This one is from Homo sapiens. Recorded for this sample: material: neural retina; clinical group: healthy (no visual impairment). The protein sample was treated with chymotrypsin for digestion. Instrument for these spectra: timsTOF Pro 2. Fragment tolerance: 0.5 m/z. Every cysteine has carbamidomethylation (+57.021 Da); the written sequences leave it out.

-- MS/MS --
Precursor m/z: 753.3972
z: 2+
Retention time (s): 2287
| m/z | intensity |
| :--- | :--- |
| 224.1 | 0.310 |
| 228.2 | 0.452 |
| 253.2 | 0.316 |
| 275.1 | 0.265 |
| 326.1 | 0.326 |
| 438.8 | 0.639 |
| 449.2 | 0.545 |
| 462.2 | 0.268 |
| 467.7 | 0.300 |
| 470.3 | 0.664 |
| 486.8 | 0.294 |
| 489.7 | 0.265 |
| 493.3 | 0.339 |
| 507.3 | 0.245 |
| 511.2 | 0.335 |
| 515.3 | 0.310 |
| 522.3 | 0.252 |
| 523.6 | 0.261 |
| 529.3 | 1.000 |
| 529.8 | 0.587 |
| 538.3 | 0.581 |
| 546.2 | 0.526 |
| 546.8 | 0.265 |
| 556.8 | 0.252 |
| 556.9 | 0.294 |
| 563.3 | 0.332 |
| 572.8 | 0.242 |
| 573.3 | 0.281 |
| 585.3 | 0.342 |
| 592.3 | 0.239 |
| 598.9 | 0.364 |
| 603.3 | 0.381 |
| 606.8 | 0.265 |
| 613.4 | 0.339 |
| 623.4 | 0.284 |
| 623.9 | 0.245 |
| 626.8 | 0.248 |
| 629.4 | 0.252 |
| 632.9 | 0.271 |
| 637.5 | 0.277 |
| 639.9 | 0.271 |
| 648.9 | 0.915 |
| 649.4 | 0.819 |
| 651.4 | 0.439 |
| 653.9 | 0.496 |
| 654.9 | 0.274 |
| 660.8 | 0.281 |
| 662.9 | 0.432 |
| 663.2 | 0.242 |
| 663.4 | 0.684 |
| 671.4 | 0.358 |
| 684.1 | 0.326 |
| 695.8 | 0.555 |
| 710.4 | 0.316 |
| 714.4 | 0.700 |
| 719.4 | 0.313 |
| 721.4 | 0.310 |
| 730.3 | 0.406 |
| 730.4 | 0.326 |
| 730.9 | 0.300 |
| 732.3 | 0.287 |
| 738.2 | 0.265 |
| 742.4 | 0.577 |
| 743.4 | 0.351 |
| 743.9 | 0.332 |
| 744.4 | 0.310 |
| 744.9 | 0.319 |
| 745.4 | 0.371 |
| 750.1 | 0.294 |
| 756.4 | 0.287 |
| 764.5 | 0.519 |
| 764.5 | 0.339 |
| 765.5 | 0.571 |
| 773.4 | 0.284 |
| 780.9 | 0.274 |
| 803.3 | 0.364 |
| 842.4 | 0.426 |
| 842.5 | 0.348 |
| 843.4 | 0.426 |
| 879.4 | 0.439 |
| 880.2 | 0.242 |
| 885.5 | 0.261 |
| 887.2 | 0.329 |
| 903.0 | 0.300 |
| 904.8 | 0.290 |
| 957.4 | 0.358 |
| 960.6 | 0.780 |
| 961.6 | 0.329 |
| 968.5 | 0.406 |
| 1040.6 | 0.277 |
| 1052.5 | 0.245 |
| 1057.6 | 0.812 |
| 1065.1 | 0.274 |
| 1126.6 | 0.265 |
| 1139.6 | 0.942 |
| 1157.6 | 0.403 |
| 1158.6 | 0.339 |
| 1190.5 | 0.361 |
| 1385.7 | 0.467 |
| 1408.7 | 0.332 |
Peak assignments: y4 at 538.3 | y5 at 651.4 | y6 at 764.5 | y8 at 960.6 | y9 at 1057.6 | y9++ at 529.3 | b4 at 449.2 | b5 at 546.2 | b7 at 742.4 | b9 at 968.5 | y9-NH3 at 1040.6 | b7 M+1 at 743.4 | y8 M+1 at 961.6
Possible sequences:
  FDEGPPVLLDKIY [secure, 99%]
PTMs: none
Monoisotopic mass: 1504.7813 Da
Error: -1.0 ppm
Bonds covered: 5 of 12
Protein: Retinol-binding protein 3 (RBP3, P10745)
Protein positions: 1100-1112
Protein's organism: Homo sapiens